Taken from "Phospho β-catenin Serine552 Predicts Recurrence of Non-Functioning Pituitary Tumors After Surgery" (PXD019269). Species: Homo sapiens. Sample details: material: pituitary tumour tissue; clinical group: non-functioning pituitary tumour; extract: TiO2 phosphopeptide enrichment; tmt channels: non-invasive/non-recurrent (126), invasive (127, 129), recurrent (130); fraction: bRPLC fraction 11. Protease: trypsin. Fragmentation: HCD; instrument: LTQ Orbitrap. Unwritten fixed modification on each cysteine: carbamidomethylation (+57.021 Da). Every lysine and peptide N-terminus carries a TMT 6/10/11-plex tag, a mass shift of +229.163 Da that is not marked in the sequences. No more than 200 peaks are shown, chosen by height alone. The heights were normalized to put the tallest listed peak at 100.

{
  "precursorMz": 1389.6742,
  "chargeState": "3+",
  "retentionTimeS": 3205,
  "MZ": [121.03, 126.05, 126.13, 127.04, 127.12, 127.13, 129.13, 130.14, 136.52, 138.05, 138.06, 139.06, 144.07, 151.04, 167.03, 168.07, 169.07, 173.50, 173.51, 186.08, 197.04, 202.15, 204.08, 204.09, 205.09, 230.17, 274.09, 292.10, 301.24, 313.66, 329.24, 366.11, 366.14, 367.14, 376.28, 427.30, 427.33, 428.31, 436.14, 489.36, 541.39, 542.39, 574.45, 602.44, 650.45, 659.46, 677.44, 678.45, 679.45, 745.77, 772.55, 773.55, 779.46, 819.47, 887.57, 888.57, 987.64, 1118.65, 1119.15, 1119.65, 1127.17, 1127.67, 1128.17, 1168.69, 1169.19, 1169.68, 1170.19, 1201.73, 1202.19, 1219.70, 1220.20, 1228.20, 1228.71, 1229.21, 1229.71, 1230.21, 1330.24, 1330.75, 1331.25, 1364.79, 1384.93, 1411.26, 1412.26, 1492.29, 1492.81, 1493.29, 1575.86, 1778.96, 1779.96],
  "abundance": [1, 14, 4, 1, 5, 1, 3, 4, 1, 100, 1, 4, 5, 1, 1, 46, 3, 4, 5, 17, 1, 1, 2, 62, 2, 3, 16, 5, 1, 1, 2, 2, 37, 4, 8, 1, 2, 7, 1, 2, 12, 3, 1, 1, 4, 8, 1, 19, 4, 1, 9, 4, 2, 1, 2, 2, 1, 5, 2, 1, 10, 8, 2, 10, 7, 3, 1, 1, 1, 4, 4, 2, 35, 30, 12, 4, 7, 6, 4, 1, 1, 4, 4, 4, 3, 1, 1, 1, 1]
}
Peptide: VVLHPN[Glycan:HexNAc4Hex5NeuAc1]YSQVDIGLIK - 0.90
Modified residues: an N-glycan of composition HexNAc4Hex5NeuAc1 on N6
Elemental formula: C172[13C]8H294N28[15N]2O80
Mass error: -1.5 ppm
Explained intensity: 85%
Backbone bonds with an ion: 12 of 15
Order not shown by the fragments: P5-N6, S8-V10
Peak assignments: 376.28 y1, 489.36 y2, 602.44 y3, 659.46 y4, 772.55 y5, 887.57 y6, 1201.73 y9, 1364.79 y10, 329.24 b1, 428.31 b2, 541.39 b3, 678.45 b4, 301.24 a1, 650.45 a4, 138.05 oxonium HexNAc fragment, 144.07 oxonium HexNAc fragment, 168.07 oxonium HexNAc-2H2O, 186.08 oxonium HexNAc-H2O, 204.09 oxonium HexNAc, 274.09 oxonium NeuAc-H2O, 292.10 oxonium NeuAc, 366.14 oxonium HexHexNAc, 819.47 Y1^3+, 1127.17 Y0^2+, 1228.71 Y1^2+, 1330.24 Y2^2+, 1411.26 Y3^2+, 1492.29 Y4^2+, 230.17 tag ion, 126.13 reporter ion, 127.12 reporter ion, 127.13 reporter ion, 129.13 reporter ion, 130.14 reporter ion, 139.06 oxonium HexNAc fragment iso1, 169.07 oxonium HexNAc-2H2O iso1, 205.09 oxonium HexNAc iso1, 367.14 oxonium HexHexNAc iso1, 542.39 b3 iso1, 679.45 b4 iso1, 773.55 y5 iso1, 888.57 y6 iso1, 1127.67 Y0^2+ iso1, 1128.17 Y0^2+ iso2, 1229.21 Y1^2+ iso1, 1229.71 Y1^2+ iso2, 1230.21 Y1^2+ iso3, 1330.75 Y2^2+ iso1, 1331.25 Y2^2+ iso2